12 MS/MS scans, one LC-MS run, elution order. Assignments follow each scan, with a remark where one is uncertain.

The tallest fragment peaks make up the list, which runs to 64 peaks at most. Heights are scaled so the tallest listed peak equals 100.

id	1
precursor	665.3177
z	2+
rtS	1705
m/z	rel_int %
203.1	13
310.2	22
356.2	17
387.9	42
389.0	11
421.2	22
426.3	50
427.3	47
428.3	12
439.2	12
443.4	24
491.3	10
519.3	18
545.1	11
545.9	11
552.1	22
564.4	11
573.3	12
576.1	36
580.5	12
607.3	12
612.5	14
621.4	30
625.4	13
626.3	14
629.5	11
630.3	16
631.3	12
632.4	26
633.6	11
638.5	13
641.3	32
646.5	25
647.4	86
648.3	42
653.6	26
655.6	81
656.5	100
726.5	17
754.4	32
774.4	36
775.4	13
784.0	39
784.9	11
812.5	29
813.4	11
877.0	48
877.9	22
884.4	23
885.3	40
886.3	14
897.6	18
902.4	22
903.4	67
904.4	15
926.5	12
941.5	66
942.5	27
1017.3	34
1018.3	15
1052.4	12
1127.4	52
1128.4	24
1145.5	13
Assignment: AIKNPTEGN[Deamidated]GGSPS
Estimated probability: 95%
Explained intensity: 28%
Stretches of unproven order: A1-I2, P5-T6, G10-S12, P13-S14
Ions assigned: 203.1 = y2; 519.3 = y6; 564.4 = b12++ or y12-H2O++; 573.3 = y12++; 576.1 = y7; 607.3 = b6-H2O; 625.4 = b6; 656.5 = parent-H2O++; 754.4 = b7; 903.4 = y10; 904.4 = y10 13C; 926.5 = b9; 1017.3 = y11; 1018.3 = y11 13C; 1127.4 = b12; 1128.4 = b12 13C; 1145.5 = y12

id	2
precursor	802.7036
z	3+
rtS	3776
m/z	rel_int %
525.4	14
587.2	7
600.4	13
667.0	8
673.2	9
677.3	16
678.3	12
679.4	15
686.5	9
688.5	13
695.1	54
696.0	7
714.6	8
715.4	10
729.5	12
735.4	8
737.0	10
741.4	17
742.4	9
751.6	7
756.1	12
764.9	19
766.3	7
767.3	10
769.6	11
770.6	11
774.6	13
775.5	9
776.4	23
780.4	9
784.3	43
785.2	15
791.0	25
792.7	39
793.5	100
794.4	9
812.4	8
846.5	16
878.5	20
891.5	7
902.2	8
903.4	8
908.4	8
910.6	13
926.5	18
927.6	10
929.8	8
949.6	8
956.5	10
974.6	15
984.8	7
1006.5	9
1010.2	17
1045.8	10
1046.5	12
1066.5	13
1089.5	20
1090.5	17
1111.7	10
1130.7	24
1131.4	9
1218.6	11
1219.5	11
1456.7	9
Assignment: ALMSQQN[Deamidated]GHSDETGAYQQALQK
Estimated probability: 85%
Lower-ranked matches: ALMSQ[Deamidated]QNGHSDETGAYQQALQK (confidence 5%); ALMSQQ[Deamidated]NGHSDETGAYQQALQK (confidence 5%)
Explained intensity: 20%
Stretches of unproven order: A1-L2, M3-T13
Ions assigned under the best match: 587.2 = y5; 715.4 = y6; 729.5 = b14++; 764.9 = b15++; 846.5 = b16++; 878.5 = y7; 910.6 = b17++; 949.6 = y8; 974.6 = b18++; 1006.5 = y9; 1010.2 = b19++; 1066.5 = b20++; 1111.7 = y20++; 1130.7 = b21++

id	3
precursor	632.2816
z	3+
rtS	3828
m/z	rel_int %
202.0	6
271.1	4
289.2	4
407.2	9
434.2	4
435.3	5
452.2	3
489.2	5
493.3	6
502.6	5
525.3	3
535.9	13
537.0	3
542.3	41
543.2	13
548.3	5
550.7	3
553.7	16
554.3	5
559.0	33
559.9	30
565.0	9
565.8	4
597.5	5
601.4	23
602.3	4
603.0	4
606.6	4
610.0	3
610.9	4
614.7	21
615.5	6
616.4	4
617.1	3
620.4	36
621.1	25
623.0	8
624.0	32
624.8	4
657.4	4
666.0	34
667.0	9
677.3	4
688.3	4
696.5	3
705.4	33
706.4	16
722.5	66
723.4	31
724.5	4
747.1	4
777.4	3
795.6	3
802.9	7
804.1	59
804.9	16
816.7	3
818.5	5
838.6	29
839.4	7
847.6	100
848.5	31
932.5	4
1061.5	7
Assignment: SNSYLETDIDTAHKN[Deamidated]GE
Estimated probability: 90%
Explained intensity: 43%
Stretches of unproven order: S1-N2, I9-T11, A12-E17
Ions assigned: 202.0 = b2; 271.1 = b3-H2O; 289.2 = b3; 434.2 = b4-H2O; 452.2 = b4; 493.3 = y9++; 548.3 = b5-NH3; 550.7 = y10++; 601.4 = y11++; 620.4 = b11++; 666.0 = y12++; 677.3 = b6-NH3; 722.5 = y13++; 777.4 = b7-H2O; 804.1 = y14++; 838.6 = y15-H2O++; 847.6 = y15++

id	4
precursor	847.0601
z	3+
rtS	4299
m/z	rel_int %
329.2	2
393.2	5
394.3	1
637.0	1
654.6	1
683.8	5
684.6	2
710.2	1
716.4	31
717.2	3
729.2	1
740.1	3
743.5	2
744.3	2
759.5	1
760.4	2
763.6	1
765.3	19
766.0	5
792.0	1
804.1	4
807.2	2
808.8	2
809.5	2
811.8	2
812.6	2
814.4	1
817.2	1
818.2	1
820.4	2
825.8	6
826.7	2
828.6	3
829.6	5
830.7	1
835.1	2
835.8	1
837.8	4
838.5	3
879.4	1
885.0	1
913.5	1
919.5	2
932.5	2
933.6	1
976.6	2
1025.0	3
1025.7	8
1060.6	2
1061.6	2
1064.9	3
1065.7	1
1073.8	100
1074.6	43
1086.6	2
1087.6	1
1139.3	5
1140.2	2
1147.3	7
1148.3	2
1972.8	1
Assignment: NMM[Oxidation]PPPNQRPSPDQ[Deamidated]PFPLSTDR
Estimated probability: 25%
Lower-ranked matches: NMM[Oxidation]PPPN[Deamidated]QRPSPDQPFPLSTDR (confidence 15%); NMM[Oxidation]PPPNQ[Deamidated]RPSPDQPFPLSTDR (confidence 15%); NM[Oxidation]MPPPNQRPSPDQ[Deamidated]PFPLSTDR (confidence 15%)
Ions assigned under the best match: 716.4 = y19+++; 740.1 = b13++; 765.3 = y20+++; 804.1 = b14++; 808.8 = y21+++; 835.1 = y7; 1025.7 = y18++; 1064.9 = y19-H2O++; 1073.8 = y19++; 1147.3 = y20++

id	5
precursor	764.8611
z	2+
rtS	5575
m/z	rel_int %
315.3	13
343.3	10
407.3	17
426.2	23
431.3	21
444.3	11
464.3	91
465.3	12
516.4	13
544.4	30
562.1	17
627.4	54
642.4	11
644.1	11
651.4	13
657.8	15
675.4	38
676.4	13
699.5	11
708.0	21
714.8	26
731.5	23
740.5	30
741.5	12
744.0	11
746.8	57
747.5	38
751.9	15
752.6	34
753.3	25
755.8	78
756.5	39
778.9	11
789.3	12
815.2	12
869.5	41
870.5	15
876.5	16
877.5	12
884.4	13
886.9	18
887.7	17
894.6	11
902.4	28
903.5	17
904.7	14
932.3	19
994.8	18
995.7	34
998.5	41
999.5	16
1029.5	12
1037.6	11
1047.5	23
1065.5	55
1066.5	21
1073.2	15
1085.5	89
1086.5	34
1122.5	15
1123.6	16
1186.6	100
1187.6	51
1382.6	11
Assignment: N[Deamidated]GGLTSEELYGPYK
Estimated probability: 90%
Explained intensity: 57%
Stretches of unproven order: N1-L4, P12-Y13
Ions assigned: 315.3 = a4; 343.3 = b4; 407.3 = y3; 426.2 = b5-H2O; 444.3 = b5; 464.3 = y4; 465.3 = y4 13C; 627.4 = y5; 642.4 = b7-H2O; 740.5 = y6; 741.5 = y6 13C; 755.8 = parent-H2O++; 789.3 = b8; 869.5 = y7; 870.5 = y7 13C; 884.4 = b9-H2O; 902.4 = b9; 903.5 = b9 13C; 998.5 = y8; 999.5 = y8 13C; 1047.5 = b10-H2O; 1065.5 = b10; 1066.5 = b10 13C; 1085.5 = y9; 1086.5 = y9 13C; 1122.5 = b11; 1186.6 = y10; 1187.6 = y10 13C; 1382.6 = b13

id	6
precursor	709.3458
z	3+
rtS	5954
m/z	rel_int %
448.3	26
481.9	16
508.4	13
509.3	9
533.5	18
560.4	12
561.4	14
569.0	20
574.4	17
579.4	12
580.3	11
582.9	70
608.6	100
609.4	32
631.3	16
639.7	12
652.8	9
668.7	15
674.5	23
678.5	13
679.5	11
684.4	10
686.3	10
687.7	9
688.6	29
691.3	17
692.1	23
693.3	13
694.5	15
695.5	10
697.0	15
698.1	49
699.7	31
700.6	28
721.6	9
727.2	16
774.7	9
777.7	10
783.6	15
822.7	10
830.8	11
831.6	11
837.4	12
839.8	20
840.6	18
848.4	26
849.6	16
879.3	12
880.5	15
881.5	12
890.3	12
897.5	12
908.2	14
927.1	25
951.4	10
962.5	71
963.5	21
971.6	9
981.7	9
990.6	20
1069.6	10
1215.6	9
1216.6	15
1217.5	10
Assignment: SVLHNDGLDNVNC[Propionamide]LIDGEK
Estimated probability: 75%
Ions assigned: 448.3 = y4; 533.5 = b10++; 561.4 = y5; 582.9 = b11++; 674.5 = y6; 727.2 = b13++; 783.6 = b14++; 848.4 = y7; 849.6 = y7 13C; 897.5 = b16++; 951.4 = b9; 962.5 = y8; 963.5 = y8 13C; 990.6 = b18++

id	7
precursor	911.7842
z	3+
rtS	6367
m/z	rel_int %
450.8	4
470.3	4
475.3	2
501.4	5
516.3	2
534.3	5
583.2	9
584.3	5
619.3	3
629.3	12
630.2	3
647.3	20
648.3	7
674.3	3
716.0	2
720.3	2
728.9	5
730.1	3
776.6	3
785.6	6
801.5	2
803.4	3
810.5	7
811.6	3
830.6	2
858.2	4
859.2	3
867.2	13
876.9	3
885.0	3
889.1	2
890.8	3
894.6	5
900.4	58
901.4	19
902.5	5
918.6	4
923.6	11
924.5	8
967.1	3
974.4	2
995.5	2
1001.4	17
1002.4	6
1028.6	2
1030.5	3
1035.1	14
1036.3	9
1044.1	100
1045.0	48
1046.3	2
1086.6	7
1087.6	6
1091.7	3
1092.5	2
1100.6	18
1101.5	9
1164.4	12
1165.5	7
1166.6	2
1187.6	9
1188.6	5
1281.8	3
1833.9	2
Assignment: ATDM[Oxidation]VIPGN[Deamidated]GKLELIYTPEGGQEQR
Estimated probability: 95%
Explained intensity: 64%
Stretches of unproven order: A1-V5, N9-L14, G20-R25
Ions assigned: 450.8 = y8++; 501.4 = y9++; 534.3 = b5; 583.2 = y10++; 619.3 = a6; 629.3 = b6-H2O; 630.2 = b6-H2O 13C; 647.3 = b6; 648.3 = b6 13C; 674.3 = y6; 728.9 = b14++; 785.6 = b15++; 803.4 = y7; 867.2 = b16++; 900.4 = y8; 901.4 = y8 13C; 967.1 = y17++; 995.5 = y18++; 1001.4 = y9; 1002.4 = y9 13C; 1030.5 = b19++; 1035.1 = y19-H2O++; 1044.1 = y19++; 1100.6 = y20++; 1164.4 = y10; 1165.5 = y10 13C; 1833.9 = b17

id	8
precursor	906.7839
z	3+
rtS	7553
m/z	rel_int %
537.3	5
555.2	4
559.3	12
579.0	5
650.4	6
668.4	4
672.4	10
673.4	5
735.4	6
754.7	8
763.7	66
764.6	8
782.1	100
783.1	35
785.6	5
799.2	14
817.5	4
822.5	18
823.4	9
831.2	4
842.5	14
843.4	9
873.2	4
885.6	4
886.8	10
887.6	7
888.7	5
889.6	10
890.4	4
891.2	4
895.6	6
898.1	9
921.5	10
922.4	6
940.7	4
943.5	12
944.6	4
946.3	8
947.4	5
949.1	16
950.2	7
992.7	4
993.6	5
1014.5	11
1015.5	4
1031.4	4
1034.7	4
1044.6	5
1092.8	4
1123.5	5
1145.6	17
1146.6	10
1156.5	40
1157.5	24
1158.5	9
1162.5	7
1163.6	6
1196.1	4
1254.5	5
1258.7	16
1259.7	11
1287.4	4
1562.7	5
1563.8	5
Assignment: FHLQYQEPIPC[Propionamide]EQLVSSLC[Carbamidomethyl]DLK
Estimated probability: 40%
Ions assigned: 579.0 = b9++; 672.4 = b5-NH3; 673.4 = b5-NH3 13C; 735.4 = y6; 782.1 = y13++; 817.5 = b6; 822.5 = y7; 823.4 = y7 13C; 886.8 = y15++; 921.5 = y8; 922.4 = y8 13C; 946.3 = b7; 947.4 = b7 13C; 949.1 = b15++; 992.7 = b16++; 1034.7 = y9; 1092.8 = b18++; 1145.6 = y10-NH3; 1146.6 = y10-NH3 13C; 1156.5 = b9; 1157.5 = b9 13C; 1162.5 = y10; 1163.6 = y10 13C; 1562.7 = y13; 1563.8 = y13 13C

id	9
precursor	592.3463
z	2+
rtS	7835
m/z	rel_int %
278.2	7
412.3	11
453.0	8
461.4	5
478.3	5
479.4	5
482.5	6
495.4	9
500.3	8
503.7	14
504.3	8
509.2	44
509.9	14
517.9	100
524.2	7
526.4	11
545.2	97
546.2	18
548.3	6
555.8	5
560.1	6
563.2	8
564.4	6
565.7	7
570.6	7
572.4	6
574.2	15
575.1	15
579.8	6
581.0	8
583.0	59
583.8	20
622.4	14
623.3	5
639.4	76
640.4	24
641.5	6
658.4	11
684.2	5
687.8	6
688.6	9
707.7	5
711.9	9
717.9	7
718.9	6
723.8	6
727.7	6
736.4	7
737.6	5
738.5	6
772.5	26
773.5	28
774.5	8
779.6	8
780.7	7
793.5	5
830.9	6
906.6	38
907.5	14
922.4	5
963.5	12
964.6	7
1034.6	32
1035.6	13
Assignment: KLGINLPGLGAM
Estimated probability: 99%
Explained intensity: 60%
Stretches of unproven order: K1-I4
Ions assigned: 278.2 = y3; 412.3 = b4; 517.9 = b11++; 526.4 = b5; 545.2 = y6; 546.2 = y6 13C; 583.0 = parent-H2O++; 622.4 = b6-NH3; 623.3 = b6-NH3 13C; 639.4 = b6; 640.4 = b6 13C; 658.4 = y7; 736.4 = b7; 772.5 = y8; 793.5 = b8; 906.6 = b9; 907.5 = b9 13C; 963.5 = b10; 964.6 = b10 13C; 1034.6 = b11; 1035.6 = b11 13C

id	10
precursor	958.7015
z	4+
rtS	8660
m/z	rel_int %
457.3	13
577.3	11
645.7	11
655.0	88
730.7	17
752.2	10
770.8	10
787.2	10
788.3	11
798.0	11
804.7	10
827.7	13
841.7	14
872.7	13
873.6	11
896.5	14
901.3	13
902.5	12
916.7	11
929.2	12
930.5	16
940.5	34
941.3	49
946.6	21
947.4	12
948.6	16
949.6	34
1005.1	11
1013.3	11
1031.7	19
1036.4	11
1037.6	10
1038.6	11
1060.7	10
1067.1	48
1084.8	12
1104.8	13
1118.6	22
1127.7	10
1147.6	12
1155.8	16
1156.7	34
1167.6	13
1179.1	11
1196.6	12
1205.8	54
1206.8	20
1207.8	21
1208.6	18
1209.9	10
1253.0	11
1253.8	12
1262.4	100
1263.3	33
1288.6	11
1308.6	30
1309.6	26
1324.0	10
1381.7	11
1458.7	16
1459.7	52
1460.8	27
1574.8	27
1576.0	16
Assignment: PSIDDSKPISWAEQVEQVEDGVLPPSSEQYDEEK with an M+1 precursor
Estimated probability: 60%
Ions assigned: 655.0 = y11++; 827.7 = b15++; 940.5 = y7; 1118.6 = b20-H2O++; 1127.7 = b20++; 1196.6 = b22-H2O++; 1205.8 = b22++; 1262.4 = b23++; 1308.6 = y11; 1309.6 = y11 13C; 1574.8 = b29++

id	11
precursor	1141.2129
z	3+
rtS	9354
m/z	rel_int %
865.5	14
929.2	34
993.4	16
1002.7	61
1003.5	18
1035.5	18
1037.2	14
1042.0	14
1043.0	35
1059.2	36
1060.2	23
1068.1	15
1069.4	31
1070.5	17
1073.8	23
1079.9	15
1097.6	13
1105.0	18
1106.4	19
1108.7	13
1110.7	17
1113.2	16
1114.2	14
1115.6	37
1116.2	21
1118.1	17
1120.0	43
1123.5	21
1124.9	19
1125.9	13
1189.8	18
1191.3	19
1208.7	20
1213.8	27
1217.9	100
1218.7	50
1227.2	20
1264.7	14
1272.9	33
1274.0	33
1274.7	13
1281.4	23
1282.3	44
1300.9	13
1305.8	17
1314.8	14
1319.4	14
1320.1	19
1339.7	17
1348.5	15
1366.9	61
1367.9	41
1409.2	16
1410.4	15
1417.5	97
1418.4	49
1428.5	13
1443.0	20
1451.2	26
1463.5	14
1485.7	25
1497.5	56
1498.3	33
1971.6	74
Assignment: LADQC[Carbamidomethyl]TGLQ[Deamidated]GFLIFHSFGGGTGSGFTSLLM[Oxidation]ER
Estimated probability: 55%
Lower-ranked matches: LADQ[Deamidated]C[Carbamidomethyl]TGLQGFLIFHSFGGGTGSGFTSLLM[Oxidation]ER (confidence 15%)
Ions assigned under the best match: 865.5 = y7; 929.2 = y18++; 1002.7 = y19++; 1059.2 = y20++; 1069.4 = y9; 1070.5 = y9 13C; 1079.9 = y30+++; 1105.0 = b21++; 1115.6 = y21++; 1208.7 = y23-H2O++; 1213.8 = y11; 1217.9 = y23++; 1282.3 = y24++; 1305.8 = b12; 1314.8 = y12; 1366.9 = y26++; 1417.5 = y27++; 1428.5 = y14; 1485.7 = y15; 1497.5 = y28++

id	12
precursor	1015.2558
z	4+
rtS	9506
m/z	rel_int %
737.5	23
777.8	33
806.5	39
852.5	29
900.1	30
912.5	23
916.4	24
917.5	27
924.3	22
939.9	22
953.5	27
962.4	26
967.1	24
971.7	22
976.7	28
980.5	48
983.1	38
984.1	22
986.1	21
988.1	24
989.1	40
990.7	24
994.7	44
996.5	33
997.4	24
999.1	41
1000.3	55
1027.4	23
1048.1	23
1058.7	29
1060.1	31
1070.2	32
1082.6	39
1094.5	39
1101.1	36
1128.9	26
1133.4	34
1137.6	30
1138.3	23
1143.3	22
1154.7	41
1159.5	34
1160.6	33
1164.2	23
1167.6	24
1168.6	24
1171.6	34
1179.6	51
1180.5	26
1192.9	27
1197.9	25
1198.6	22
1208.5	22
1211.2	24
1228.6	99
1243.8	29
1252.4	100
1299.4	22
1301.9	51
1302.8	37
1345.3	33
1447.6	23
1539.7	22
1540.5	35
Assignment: VEANADDQIAKDLAVVMFETATLRSGFALQDSAGFAER with an M+1 precursor
Estimated probability: 75%
Lower-ranked matches: VEAN[Deamidated]ADDQIAKDLAVVMFETATLRSGFALQDSAGFAER (confidence 10%)
Ions assigned under the best match: 737.5 = y7; 806.5 = y15++; 852.5 = y8; 916.4 = b26+++; 962.4 = y9-H2O or y27-H2O+++; 980.5 = y9; 989.1 = b28+++; 990.7 = y19-H2O++; 1027.4 = b10; 1137.6 = y21++ or b11-H2O; 1179.6 = b34+++; 1228.6 = b35+++; 1301.9 = b24++; 1345.3 = b25++; 1447.6 = b27++; 1539.7 = b29++

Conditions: Sampled organism(s): Magallana gigas. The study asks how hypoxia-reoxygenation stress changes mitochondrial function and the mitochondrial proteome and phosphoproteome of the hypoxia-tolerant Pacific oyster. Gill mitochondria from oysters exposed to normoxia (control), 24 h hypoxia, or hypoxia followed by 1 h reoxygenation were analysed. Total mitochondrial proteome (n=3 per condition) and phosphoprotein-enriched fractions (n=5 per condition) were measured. Sample details: material: gill mitochondria; extract: phosphoprotein-enriched mitochondrial proteins. Cleaved with trypsin. Acquired with CID fragmentation. Fragments were measured at unit resolution, so match them within 0.5 m/z.